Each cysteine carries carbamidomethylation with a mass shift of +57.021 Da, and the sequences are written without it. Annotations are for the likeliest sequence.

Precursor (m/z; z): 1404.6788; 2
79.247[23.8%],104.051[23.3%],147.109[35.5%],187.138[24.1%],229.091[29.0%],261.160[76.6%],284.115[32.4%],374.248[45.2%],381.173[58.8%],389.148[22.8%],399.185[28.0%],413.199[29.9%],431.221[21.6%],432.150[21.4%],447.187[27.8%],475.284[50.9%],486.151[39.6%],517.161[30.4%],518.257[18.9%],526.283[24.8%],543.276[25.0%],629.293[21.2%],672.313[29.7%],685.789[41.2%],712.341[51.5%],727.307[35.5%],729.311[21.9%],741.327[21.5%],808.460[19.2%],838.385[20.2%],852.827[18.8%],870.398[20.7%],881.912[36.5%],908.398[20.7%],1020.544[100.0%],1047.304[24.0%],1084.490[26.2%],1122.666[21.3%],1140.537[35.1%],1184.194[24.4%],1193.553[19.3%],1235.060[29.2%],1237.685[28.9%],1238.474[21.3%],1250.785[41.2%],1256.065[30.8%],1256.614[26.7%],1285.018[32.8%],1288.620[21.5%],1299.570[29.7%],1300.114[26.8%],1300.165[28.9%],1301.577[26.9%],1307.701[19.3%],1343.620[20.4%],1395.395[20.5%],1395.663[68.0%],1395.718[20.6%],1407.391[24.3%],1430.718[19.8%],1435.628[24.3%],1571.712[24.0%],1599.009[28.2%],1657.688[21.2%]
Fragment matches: 261.160 is y3; 374.248 is y4; 475.284 is y5; 808.460 is y8; 1020.544 is y10; 1307.701 is y13; 526.283 is b5; 712.341 is b7; 870.398 is b9; 1084.490 is b11; 1301.577 is b13; 1657.688 is b17-H2O; 1395.663 is prec-H2O²⁺; 104.051 is immonium M
Ranking:
1) LPSPMGESAVDCGSLSSLPDVSFTIGGK [good]
PTMs: only the fixed ones
Chemical formula: C120H194N30O43S2
Error: +2.6 ppm
Explained intensity: 30%
Backbone bonds with an ion: 11 of 27
Residues whose order the peaks leave open: L1-M5, G6-E7, S8-A9, V10-D11, C12-G13, S14-L15, S16-L18, P19-D20, V21-F23, G26-K28

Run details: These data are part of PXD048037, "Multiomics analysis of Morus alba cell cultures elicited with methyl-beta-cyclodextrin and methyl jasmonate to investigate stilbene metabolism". In terms of species, the sample is from Morus alba. Experimental condition: material: suspension culture cells; extract: total protein, phenol extraction, tryptic digest; treatment: control (unelicited); time: 24 h. The enzyme used for digestion was trypsin. Fragmentation: CID; instrument: 6550 iFunnel Q-TOF LC/MS.